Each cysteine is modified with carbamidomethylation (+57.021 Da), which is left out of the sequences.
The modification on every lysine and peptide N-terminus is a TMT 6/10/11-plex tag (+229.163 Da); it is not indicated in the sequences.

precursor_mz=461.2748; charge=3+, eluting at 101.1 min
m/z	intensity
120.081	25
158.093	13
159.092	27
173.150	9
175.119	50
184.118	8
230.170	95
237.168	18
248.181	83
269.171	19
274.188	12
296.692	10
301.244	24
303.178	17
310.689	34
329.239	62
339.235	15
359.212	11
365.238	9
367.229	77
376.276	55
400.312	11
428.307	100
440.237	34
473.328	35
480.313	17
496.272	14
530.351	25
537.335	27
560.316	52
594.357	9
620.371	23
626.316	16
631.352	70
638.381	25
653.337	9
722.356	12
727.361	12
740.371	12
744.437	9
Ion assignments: 175.119 y1, 560.316 y5, 631.352 y6, 744.437 y7, 367.229 b1, 184.118 b1++, 480.313 b2, 537.335 b3, 269.171 b3++, 638.381 b4, 158.093 y1-NH3, 620.371 b4-H2O, 310.689 b4-H2O++, 339.235 a1, 230.170 cleaved tag
Best candidate: HLGTLAGSQIR (99%)
Modifications: only the fixed ones
Molecular formula: C57[13C]4H105N18[15N]O17
Theoretical neutral mass: 1380.8040 Da
Explained intensity: 45%
Cleavages seen: 7 of 10
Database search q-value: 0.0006
Species: Homo sapiens

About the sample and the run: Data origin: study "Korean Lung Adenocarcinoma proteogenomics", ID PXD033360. Organism of origin: Homo sapiens. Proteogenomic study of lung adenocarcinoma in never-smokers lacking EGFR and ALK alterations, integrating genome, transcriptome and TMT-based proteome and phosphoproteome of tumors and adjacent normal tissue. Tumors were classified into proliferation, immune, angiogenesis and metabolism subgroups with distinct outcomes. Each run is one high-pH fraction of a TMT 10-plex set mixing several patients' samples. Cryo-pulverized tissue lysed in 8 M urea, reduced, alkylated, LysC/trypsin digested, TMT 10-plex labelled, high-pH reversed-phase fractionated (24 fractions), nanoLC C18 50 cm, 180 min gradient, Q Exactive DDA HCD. The sample: material: lung tissue; clinical group: never-smoker lung adenocarcinoma without EGFR or ALK alteration; extract: tryptic peptides, high-pH reversed-phase fraction, global proteome; fraction: 9. Peptides were generated by digestion with trypsin. Mass spectrometer: Q Exactive. Fragmentation method: HCD.